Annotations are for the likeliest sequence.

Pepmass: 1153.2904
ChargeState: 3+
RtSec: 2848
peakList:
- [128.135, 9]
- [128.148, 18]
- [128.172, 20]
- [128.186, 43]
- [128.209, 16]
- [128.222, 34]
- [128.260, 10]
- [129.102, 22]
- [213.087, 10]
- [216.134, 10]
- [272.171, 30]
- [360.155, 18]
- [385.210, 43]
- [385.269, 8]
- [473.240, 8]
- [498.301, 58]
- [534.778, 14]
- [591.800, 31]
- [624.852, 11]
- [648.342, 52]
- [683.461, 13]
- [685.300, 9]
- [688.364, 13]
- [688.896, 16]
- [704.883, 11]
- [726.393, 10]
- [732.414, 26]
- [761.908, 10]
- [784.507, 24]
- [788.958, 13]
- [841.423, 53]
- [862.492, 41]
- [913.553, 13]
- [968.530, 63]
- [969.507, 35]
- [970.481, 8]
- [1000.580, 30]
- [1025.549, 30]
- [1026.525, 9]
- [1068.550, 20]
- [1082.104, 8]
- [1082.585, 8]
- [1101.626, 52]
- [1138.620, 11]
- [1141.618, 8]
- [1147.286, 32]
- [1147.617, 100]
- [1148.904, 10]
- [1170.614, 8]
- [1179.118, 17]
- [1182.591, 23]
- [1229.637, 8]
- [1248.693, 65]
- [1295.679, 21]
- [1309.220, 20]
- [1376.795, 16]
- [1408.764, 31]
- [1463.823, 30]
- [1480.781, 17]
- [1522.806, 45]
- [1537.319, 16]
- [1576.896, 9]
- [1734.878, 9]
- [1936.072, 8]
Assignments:
y2 +PR	272.171
y6	683.461
y7 +T	784.507
y8 +E	913.553
y9 +S	1000.580
y10 +T	1101.626
y11 +F	1248.693
y11^2+	624.852
y12 +K	1376.795
y12^2+	688.896
y13 +S	1463.823
y13^2+	732.414
y14 +L	1576.896
y14^2+	788.958
y15^2+ +F	862.492
y17 +PD	1936.072
y17^2+	968.530
y18^2+ +N	1025.549
y19^2+ +L	1082.104
y20^2+ +L	1138.620
y23^2+ +QVN	1309.220
b4	498.301
b6 +PM	726.393
b7 +D	841.423
b9 +QV	1068.550
b9^2+	534.778
b10 +N	1182.591
b10^2+	591.800
b11 +L	1295.679
b11^2+	648.342
b12 +L	1408.764
b12^2+	704.883
b13 +N	1522.806
b13^2+	761.908
b15 +PD	1734.878
b20^2+	1179.118
b21^2+ +T	1229.637
b26^2+	1480.781
b27^2+ +I	1537.319
b20-NH3^2+	1170.614
precursor-H2O^3+	1147.286
precursor-NH3^3+	1147.617
internal PD	213.087
internal SK	216.134
internal PDF	360.155
internal PDFL	473.240
internal PMDQVN	685.300
internal PDFLSK	688.364
Candidate: RLDIPMDQVNLLNPDFLSKFTSETGKILPR (confidence 0.99)
Molecular formula: C155H253N41O46S
Calculated mass: 3456.8439 Da
Backbone bonds with an ion: 21 of 29
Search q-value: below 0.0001
Source protein: Small ribosomal subunit protein bS18 (Amuc_0094, B2ULP5)
Species: Akkermansia muciniphila
Measured neutral mass: 3456.849 Da

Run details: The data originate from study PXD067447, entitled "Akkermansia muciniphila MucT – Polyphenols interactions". Sample from Akkermansia muciniphila ATCC BAA-835. Experimental condition: strain: MucT (ATCC BAA-835); material: cells; medium: basal medium; treatment: vehicle control; time: 21 h. Digestion of the proteins employed trypsin. Which instrument and fragmentation? Orbitrap Exploris 480 and HCD.